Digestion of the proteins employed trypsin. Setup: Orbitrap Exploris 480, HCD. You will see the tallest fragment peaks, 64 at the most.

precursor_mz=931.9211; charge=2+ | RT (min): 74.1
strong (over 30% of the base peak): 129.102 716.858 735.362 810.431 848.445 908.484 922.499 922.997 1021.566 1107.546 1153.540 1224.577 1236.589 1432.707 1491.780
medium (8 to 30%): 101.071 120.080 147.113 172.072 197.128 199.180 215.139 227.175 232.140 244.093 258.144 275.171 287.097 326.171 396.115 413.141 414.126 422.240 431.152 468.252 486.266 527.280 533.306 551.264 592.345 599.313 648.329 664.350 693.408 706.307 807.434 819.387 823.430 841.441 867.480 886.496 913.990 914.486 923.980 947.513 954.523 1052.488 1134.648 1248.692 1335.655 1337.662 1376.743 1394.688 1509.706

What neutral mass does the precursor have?
1861.828 Da, the result of (m/z minus 1.00728) times 2.

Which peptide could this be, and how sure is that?
NGDGSPVEC(cam)VISDSTIGR
Match probability: 0.90
Competing matches: none found

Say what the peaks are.
ion	m/z
b2	172.072
y2	232.140
b3	287.097
int(PVE)	326.171
b5-H2O	413.141
b5-NH3	414.126
b5	431.152
y5	533.306
y6	648.329
y13(2+)	716.858
y7	735.362
y8	848.445
y9	947.513
y10	1107.546
y11	1236.589
y12	1335.655
y13	1432.707
Probable co-eluting peptide: ELKDQNILTNTGLFQK (2+, m/z 931.50): y1 147.113, y2 275.171, y3 422.240, y5 592.345, y7 807.434, b7 841.441, y8 908.484, b8 954.523, y9 1021.566, y10 1134.648, y11 1248.692, y12 1376.743, y13 1491.780